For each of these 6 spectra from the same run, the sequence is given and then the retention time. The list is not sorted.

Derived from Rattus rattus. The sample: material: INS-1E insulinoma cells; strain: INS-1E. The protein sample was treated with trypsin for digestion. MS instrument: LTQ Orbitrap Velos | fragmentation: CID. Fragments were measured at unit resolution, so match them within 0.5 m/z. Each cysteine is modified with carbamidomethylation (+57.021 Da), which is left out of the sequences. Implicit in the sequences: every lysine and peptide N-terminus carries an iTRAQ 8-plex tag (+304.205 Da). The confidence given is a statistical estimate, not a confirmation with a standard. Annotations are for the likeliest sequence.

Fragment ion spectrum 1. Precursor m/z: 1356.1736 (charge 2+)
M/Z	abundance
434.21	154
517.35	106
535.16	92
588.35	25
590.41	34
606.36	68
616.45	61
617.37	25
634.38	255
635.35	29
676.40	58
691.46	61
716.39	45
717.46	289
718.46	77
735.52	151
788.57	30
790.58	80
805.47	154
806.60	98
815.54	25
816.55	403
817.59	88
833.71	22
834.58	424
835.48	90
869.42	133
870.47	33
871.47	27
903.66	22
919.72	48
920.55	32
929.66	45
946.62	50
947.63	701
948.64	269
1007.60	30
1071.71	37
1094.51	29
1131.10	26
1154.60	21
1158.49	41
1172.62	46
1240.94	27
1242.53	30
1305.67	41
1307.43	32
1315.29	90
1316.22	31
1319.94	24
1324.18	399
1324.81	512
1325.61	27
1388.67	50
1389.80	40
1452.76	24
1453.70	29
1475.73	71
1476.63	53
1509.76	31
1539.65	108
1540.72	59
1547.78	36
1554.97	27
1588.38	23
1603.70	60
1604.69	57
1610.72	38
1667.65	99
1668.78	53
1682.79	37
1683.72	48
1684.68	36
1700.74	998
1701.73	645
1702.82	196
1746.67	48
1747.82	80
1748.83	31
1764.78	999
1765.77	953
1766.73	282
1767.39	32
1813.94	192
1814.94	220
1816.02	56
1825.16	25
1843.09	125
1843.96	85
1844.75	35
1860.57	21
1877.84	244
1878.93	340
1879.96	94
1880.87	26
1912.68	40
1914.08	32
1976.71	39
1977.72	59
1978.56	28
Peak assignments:
434.21,b1
517.35,b2-H2O
535.16,b2
606.36,a3
616.45,b3-H2O
634.38,b3
717.46,b4-H2O
718.46,b4-H2O isotope
735.52,b4
816.55,b5-H2O
817.59,b5-H2O isotope
834.58,b5 or y15++
869.42,y7
870.47,y7 isotope
929.66,b6-H2O
947.63,b6
948.64,b6 isotope
1154.60,b9-H2O
1158.49,y10
1172.62,b9
1305.67,y11
1452.76,y12
1539.65,y13
1540.72,y13 isotope
1610.72,y14
1667.65,y15
1668.78,y15 isotope
1747.82,y16-NH3
1748.83,y16-NH3 isotope
1764.78,y16
1765.77,y16 isotope
1843.09,b15
1843.96,b15 isotope
1877.84,y17
1878.93,y17 isotope
Call: ETVTVLPGASFFSSDESFAM(ox)IR (99%)
Eluted at 82.2 min

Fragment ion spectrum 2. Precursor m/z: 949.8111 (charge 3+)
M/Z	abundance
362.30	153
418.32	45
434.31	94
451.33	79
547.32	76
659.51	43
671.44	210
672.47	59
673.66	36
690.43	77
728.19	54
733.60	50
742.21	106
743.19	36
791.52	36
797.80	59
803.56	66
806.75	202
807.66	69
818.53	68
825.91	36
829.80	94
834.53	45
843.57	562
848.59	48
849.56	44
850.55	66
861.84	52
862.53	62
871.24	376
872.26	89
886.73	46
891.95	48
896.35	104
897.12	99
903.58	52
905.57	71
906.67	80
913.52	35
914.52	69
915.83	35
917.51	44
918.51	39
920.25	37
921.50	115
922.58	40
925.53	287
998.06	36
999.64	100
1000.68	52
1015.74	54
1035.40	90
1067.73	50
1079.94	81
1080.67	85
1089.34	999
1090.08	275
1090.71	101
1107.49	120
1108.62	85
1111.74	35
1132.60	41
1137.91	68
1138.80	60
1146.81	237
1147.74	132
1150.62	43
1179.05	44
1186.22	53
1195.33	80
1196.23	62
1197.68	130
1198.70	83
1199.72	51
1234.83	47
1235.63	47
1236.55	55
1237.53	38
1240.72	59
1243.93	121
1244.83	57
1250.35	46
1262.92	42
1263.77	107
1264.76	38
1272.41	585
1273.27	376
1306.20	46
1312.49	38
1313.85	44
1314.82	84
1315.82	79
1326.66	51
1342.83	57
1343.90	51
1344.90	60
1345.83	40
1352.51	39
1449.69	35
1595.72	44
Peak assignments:
362.30,b1
418.32,y4
671.44,b4
690.43,y8
742.21,y15++
803.56,y9
806.75,y16++
818.53,b5
825.91,b12++
829.80,y24+++
871.24,y17++
905.57,b6
999.64,y11
1000.68,y11 isotope
1015.74,y20++
1079.94,b17++ or y21-H2O++
1089.34,y21++
1107.49,b8
1108.62,b8 isotope
1146.81,y22++
1195.33,y23++
1197.68,y13
1198.70,y13 isotope
1236.55,b9
1237.53,b9 isotope
1243.93,y24++
1326.66,y14
Call: GPPDFSSDEEREPTPVLGSGASVGR (90%)
Eluted at 56.8 min

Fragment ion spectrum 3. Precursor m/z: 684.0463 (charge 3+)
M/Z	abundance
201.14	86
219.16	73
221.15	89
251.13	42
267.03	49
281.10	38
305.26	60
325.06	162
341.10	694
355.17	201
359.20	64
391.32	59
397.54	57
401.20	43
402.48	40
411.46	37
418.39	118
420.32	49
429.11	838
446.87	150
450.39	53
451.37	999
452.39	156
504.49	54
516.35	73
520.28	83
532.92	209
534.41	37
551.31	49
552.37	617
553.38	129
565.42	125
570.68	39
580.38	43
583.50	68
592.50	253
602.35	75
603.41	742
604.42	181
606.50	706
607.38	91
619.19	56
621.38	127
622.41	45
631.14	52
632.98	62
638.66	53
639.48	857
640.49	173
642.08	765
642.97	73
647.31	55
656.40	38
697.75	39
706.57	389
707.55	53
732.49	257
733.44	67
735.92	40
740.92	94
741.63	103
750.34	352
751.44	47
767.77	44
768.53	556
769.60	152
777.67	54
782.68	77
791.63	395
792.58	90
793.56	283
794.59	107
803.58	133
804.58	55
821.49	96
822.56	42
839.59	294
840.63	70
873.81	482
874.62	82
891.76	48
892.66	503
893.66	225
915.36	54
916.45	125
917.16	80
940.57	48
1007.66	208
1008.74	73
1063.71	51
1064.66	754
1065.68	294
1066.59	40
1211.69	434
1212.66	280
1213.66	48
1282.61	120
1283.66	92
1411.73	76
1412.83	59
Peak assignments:
418.39,b1
420.32,y5++
446.87,b5++
451.37,y1
452.39,y1 isotope
504.49,b6++
532.92,b7++
534.41,y2-H2O
552.37,y2
553.38,y2 isotope
565.42,b2
606.50,b8++
632.98,b9-H2O++
639.48,y3
640.49,y3 isotope
642.08,b9++
706.57,b10++
740.92,b11-H2O++
750.34,b11++
768.53,y4
769.60,y4 isotope
791.63,b12-H2O++
793.56,b4
794.59,b4 isotope
821.49,y5-H2O
839.59,y5
840.63,y5 isotope
892.66,b5
893.66,b5 isotope
1007.66,b6
1008.74,b6 isotope
1064.66,b7
1065.68,b7 isotope
1211.69,b8
1212.66,b8 isotope
1411.73,b10
1412.83,b10 isotope
Call: LFDLVDGFAESTK (99%)
Eluted at 89.2 min

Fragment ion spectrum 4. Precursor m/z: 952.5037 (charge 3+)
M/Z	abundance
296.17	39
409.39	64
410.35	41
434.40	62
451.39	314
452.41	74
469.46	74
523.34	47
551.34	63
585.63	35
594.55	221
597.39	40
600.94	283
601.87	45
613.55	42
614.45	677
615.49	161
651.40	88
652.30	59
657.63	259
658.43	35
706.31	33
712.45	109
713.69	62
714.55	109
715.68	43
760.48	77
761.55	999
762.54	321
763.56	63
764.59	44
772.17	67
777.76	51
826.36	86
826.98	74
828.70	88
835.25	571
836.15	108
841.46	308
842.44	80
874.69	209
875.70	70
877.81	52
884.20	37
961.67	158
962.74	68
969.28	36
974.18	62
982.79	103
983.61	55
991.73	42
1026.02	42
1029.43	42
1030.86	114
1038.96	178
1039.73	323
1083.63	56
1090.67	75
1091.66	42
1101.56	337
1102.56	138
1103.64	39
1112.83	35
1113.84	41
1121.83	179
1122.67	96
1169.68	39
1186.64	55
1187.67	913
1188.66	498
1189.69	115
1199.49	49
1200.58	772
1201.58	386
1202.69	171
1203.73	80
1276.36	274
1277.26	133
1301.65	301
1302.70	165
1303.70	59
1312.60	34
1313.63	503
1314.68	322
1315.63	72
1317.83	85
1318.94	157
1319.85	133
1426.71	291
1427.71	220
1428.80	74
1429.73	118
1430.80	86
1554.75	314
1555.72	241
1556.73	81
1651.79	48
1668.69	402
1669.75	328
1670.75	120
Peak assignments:
451.39,y1
452.41,y1 isotope
594.55,y7++
600.94,b7++
614.45,y2
615.49,y2 isotope
651.40,y8++
657.63,b8++
712.45,b3
761.55,y3
762.54,y3 isotope
772.17,y10++
828.70,y11++
835.25,b11++
841.46,b4
842.44,b4 isotope
874.69,y4 or b12-H2O++
961.67,y5
962.74,y5 isotope
982.79,b14-H2O++
991.73,b14++
1038.96,b15-H2O++
1090.67,y6
1091.66,y6 isotope
1101.56,b6
1102.56,b6 isotope
1121.83,b16++ or y16-NH3++
1169.68,y7-H2O
1187.67,y7
1188.66,y7 isotope
1200.58,b7
1201.58,b7 isotope
1301.65,y8
1302.70,y8 isotope
1313.63,b8
1314.68,b8 isotope
1426.71,b9
1427.71,b9 isotope
1429.73,y9
1430.80,y9 isotope
1554.75,b10
1555.72,b10 isotope
1651.79,b11-NH3
1668.69,b11
1669.75,b11 isotope
Call: EYDEPYVLLQNPESLFYK (99%)
Eluted at 84.8 min

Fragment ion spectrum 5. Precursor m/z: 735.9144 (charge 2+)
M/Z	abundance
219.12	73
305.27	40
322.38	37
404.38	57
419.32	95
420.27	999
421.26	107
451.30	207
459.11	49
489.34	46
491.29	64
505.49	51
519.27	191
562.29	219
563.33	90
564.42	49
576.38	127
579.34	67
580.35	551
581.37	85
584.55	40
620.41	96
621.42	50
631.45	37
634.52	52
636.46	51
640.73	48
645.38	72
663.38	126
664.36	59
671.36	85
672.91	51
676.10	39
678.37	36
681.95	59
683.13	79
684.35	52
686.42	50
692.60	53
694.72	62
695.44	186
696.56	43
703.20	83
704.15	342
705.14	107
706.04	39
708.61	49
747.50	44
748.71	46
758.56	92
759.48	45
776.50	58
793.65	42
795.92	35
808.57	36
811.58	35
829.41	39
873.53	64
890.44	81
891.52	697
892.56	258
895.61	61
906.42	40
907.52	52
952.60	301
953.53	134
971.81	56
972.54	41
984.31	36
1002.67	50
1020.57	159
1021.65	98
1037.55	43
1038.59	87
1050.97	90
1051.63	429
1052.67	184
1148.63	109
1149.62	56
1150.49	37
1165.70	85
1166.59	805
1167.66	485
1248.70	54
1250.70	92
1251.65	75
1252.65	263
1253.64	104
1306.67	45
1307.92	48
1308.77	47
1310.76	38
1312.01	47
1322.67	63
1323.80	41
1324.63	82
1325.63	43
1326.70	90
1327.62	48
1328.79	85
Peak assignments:
420.27,b1
421.26,b1 isotope
451.30,y1
491.29,a2
519.27,b2
562.29,y2-H2O
576.38,b3
580.35,y2
581.37,y2 isotope
645.38,b4-H2O
663.38,b4
664.36,b4 isotope
678.37,y3-NH3
695.44,y3
696.56,y3 isotope
758.56,b5-H2O
759.48,b5-H2O isotope
776.50,b5
808.57,y4
873.53,b6-H2O
891.52,b6
892.56,b6 isotope
895.61,y5
952.60,y6
953.53,y6 isotope
1020.57,b7
1021.65,b7 isotope
1051.63,y7
1052.67,y7 isotope
Call: DVGSLDEK (99%)
Eluted at 37.2 min

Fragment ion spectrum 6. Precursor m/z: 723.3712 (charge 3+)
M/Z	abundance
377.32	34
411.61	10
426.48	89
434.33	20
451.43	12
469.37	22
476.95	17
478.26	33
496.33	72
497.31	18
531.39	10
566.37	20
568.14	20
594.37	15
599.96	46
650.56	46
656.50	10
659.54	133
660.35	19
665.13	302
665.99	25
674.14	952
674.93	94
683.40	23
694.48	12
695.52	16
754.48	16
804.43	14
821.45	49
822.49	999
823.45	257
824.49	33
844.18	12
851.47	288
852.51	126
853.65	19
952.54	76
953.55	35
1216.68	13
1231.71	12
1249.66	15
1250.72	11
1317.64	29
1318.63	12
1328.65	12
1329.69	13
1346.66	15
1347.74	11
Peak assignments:
426.48,y7++
434.33,b1
469.37,y3
566.37,a2
594.37,b2
599.96,b8-H2O++
650.56,b9-H2O++
659.54,b9++
665.13,y12-H2O++
674.14,y12++
683.40,y5
822.49,b4
823.45,b4 isotope
851.47,y7
852.51,y7 isotope
952.54,y8
953.55,y8 isotope
1216.68,b8
1249.66,y11
1250.72,y11 isotope
1317.64,b9
1318.63,b9 isotope
Call: ECEVPPSLTPADVFFR (99%)
Eluted at 77.8 min